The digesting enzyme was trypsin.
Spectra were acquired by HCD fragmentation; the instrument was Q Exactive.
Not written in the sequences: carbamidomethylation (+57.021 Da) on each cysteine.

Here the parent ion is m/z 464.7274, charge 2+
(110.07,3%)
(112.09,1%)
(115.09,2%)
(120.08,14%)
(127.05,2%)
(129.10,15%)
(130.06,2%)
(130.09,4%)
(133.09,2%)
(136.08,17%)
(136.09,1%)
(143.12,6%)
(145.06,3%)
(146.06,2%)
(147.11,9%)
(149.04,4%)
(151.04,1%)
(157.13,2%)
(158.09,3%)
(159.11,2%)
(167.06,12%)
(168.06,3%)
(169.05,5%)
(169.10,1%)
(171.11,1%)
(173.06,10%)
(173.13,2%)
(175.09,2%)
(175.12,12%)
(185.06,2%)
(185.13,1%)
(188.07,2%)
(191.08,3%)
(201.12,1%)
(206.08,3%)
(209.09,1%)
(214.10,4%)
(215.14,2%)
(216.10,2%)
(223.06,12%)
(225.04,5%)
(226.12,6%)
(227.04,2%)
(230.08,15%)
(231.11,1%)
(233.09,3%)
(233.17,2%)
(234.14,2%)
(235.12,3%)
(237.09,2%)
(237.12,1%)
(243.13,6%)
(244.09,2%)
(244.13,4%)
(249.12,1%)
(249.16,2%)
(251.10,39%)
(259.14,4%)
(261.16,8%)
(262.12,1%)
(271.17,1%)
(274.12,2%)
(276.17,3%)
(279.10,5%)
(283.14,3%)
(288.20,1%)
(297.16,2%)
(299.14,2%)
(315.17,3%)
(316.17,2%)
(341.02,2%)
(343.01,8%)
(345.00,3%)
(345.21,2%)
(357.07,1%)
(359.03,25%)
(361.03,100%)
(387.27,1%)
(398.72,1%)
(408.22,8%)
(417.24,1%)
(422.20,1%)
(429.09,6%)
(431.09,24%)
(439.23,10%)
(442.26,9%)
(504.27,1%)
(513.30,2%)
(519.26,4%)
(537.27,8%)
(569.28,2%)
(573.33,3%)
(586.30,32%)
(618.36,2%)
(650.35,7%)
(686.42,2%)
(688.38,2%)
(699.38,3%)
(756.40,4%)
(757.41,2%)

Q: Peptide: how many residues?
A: It contains 8 residues.

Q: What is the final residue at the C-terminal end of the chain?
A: R (arginine).

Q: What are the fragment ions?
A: 112.09 = immonium R-NH3; 120.08 = immonium F; 136.08 = immonium Y; 145.06 = a2; 158.09 = y1-NH3; 173.06 = b2; 175.12 = y1; 230.08 = b3; 259.14 = y2-NH3; 276.17 = y2; 422.20 = y3-NH3; 439.23 = y3; 569.28 = y4-NH3; 586.30 = y4; 699.38 = y5; 756.40 = y6

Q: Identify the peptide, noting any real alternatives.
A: DGGIFYTR
Assignment confidence: 0.90
Other candidates: none close

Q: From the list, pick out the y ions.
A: y1, y2, y3, y4, y5 and y6.

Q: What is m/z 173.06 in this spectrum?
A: The signal at m/z 173.06 is annotated b2: the first 2 residues (DG), charge 1+.

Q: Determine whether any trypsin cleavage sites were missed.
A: No site was missed.